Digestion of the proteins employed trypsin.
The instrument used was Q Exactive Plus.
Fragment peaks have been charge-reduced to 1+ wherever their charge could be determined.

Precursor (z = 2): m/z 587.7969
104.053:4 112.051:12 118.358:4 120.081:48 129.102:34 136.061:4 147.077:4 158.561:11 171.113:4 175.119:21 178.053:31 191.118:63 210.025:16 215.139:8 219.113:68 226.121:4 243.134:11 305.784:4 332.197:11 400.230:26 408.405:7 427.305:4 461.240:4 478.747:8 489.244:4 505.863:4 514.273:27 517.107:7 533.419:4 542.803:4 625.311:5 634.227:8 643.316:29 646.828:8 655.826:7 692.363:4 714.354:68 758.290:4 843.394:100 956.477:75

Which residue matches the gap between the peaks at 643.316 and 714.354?
That is a gap of 71.038, so it matches alanine (A) (residue mass 71.037).

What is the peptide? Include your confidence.
AFLEAENPQR, probability 0.99

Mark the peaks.
843.394 y7, 956.477 y8, 219.113 b2, 714.354 y6, 191.118 a2, 120.081 imm F, 643.316 y5, 514.273 y4, 400.230 y3, 175.119 y1, 243.134 int(LE), 332.197 b3, 478.747 y8^2, 215.139 int(LE-28), 625.311 y5-18, 226.121 int(PQ), 461.240 b4

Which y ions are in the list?
y1, y3, y4, y5, y6, y7 and y8.

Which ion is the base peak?
What appears at m/z 843.394 is y7, namely the last 7 residues (EAENPQR), charge 1+.

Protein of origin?
tRNA (cytidine(34)-2'-O)-methyltransferase (trmL, P0AGJ7), residues 65 to 74.